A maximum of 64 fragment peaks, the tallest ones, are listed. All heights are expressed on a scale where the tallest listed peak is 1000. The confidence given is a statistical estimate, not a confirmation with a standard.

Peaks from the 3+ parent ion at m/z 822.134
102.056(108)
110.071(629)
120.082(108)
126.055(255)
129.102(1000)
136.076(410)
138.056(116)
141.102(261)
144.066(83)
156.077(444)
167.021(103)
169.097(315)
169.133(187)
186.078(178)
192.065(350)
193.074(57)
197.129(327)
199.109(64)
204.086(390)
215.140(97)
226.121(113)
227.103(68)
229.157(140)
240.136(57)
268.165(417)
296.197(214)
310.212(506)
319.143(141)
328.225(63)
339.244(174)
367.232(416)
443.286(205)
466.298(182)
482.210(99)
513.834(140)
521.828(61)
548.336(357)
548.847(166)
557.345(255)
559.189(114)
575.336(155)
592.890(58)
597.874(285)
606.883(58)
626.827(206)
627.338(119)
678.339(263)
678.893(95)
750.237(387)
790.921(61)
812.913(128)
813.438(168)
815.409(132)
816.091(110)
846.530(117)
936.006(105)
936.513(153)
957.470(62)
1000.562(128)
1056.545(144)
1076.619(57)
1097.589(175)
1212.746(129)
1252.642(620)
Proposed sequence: APVVVKPVVHSVPVVAAHPVYYH, 0.99
Modified residues: none
Chemical formula: C119H182N30O27
Bonds covered: 13 of 22
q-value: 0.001
Protein match: Uncharacterized protein LOC103524954 isoform X1 (LOC103524954, A0A3Q0III8)
Protein's organism: Diaphorina citri
Annotated peaks: 156.077 = y1; 319.143 = y2; 482.210 = y3; 957.470 = y8; 1056.545 = y9; 1252.642 = y11; 626.827 = y11++; 936.006 = y17++; 169.097 = b2; 268.165 = b3; 367.232 = b4; 466.298 = b5; 513.834 = b10++; 557.345 = b11++; 1212.746 = b12; 606.883 = b12++; 548.336 = b11-H2O++; 597.874 = b12-H2O++; 141.102 = a2; 169.133 = int. PV-CO; 197.129 = int. PV; 296.197 = int. PVV; 110.071 = imm. H; 136.076 = imm. Y; 936.513 = y17++ isotope

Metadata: The sample under study is from Diaphorina citri. The peptides were analyzed without enzymatic digestion. Spectrometer: Orbitrap Fusion Lumos.